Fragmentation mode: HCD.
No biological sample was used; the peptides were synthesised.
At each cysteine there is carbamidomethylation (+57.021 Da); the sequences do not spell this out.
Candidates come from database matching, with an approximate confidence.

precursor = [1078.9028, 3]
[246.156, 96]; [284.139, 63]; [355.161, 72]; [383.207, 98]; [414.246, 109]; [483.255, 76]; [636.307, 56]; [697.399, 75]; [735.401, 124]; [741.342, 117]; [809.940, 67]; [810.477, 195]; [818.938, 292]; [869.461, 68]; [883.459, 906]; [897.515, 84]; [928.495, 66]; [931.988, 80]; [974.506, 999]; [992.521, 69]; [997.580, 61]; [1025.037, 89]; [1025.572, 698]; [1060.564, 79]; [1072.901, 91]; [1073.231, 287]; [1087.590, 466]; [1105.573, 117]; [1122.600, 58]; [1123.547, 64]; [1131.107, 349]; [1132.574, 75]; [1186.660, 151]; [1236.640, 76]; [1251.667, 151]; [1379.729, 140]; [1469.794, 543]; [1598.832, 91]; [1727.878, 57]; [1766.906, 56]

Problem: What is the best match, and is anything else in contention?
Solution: GISRPSVISQPEQKEEPWVLPLQNFEAR
Assignment confidence: 99%

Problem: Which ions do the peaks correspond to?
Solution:
  246.16 y2 +AR
  636.31 y5 +NFE
  974.51 y8 +PLQ
  1087.59 y9 +L
  1186.66 y10 +V
  1469.79 y12 +PW
  735.40 y12^2+
  1598.83 y13 +E
  1727.88 y14 +E
  928.50 y15^2+ +K
  992.52 y16^2+ +Q
  1105.57 y18^2+ +PE
  414.25 b4
  697.40 b7 +PSV
  810.48 b8 +I
  897.52 b9 +S
  1025.57 b10 +Q
  1251.67 b12 +PE
  1379.73 b13 +Q
  818.94 b15^2+ +KE
  883.46 b16^2+ +E
  931.99 b17^2+ +P
  1131.11 b20^2+ +WVL
  809.94 b15-18^2+
  997.58 a10
  1072.90 precursor-18^3+
  1073.23 precursor-17^3+
  284.14 internal-PW
  355.16 internal-QPE
  383.21 internal-PWV
  483.26 internal-PEQK
  741.34 internal-PEQKEE

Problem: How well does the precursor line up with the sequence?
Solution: Computed m/z 1078.9017, giving +1.0 ppm error.